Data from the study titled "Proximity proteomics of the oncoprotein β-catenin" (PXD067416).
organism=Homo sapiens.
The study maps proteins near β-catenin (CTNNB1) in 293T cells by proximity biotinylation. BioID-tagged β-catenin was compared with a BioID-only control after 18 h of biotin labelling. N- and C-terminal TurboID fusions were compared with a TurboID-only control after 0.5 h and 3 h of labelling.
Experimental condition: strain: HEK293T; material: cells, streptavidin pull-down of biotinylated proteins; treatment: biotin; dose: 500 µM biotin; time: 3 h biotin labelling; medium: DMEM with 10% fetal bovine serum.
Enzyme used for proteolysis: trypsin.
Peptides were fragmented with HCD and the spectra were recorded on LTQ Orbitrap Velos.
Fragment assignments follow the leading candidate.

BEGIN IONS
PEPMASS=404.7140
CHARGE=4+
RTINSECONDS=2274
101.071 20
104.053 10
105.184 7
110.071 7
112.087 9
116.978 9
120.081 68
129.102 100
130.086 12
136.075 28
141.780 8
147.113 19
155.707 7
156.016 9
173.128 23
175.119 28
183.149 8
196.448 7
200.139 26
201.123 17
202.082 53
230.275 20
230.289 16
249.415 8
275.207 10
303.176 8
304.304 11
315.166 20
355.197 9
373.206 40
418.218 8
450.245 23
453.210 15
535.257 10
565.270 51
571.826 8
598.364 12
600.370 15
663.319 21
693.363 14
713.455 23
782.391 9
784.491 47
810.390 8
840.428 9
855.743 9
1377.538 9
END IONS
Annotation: 120.081 immonium F | 565.270 y4 | 175.119 y1 | 136.075 immonium Y | 450.245 y3 | 173.128 a2 | 101.071 immonium Q | 201.123 b2 | 693.363 y5 | 535.257 internal SRYQ | 840.428 y6 | 112.087 immonium R-NH3 | 303.176 y2
Peptide candidates:
#1 LSRYQQFKDFQR	0.99
Formula: C73H110N22O20
Calculated mass: 1614.8267 Da
Matched intensity: 34%
Order not fixed by the main ion series: L1-S2, R3-Q6
Looks chimeric with: LSNLALVKPEK, charge 3, m/z 404.58; its peaks: 147.113 y1 | 315.166 b3 | 373.206 y3 | 600.370 y5 | 713.455 y6 | 784.491 y7